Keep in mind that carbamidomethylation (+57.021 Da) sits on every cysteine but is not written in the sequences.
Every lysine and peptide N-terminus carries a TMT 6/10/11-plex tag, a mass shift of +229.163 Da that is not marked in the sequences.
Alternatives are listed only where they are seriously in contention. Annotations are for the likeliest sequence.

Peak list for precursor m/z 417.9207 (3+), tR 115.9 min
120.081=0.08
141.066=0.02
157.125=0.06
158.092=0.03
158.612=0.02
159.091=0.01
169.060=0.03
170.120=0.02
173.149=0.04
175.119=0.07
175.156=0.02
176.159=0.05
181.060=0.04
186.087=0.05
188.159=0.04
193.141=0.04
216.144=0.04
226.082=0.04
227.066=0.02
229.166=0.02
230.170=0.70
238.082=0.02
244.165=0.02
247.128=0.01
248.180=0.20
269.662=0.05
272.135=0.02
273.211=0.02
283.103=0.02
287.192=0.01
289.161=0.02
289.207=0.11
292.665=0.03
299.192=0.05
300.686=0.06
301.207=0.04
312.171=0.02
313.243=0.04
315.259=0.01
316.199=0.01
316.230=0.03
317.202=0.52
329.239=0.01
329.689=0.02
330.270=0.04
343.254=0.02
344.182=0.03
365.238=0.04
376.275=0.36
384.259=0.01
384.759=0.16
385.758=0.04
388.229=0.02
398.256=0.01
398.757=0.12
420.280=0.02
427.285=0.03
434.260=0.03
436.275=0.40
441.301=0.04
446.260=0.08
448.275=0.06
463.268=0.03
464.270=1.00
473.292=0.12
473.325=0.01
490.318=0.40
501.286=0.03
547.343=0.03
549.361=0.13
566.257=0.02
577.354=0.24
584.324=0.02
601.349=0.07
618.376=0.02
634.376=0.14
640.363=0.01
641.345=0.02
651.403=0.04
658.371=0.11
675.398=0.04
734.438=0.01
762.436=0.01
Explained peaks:
- 376.275: y1 +K
- 490.318: y2 +N
- 618.376: y3 +Q
- 675.398: y4 +G
- 317.202: b1 +S
- 464.270: b2 +F
- 577.354: b3 +I
- 634.376: b4 +G
- 762.436: b5 +Q
- 473.292: y2-NH3
- 601.349: y3-NH3
- 658.371: y4-NH3
- 329.689: y4-NH3²⁺
- 446.260: b2-H2O
- 289.207: a1
- 436.275: a2
- 549.361: a3
- 734.438: a5
- 158.092: int GQ-CO
- 186.087: int GQ
- 120.081: immonium F
- 230.170: tag ion
Sequences that fit:
  SFIGQNK - 99%
Modifications: only the fixed ones | Chemical formula: C51[13C]8H96N12[15N]2O15 | Precursor error: +1.1 ppm | Bonds covered: 6 of 6 | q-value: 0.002 | Protein match: RUN and FYVE domain-containing protein 1 (RUFY1, Q96T51) | Position in protein: 165-171 | Organism: Homo sapiens | Observed mass: 1250.740 Da | Residues the ladder does not order: none

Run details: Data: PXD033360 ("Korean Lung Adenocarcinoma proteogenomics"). Species: Homo sapiens. Sample conditions: material: lung tissue; clinical group: never-smoker lung adenocarcinoma without EGFR or ALK alteration; extract: tryptic peptides, high-pH reversed-phase fraction, global proteome; fraction: 20. Digestion enzyme: trypsin. The spectra come from Q Exactive, and fragmentation was by HCD.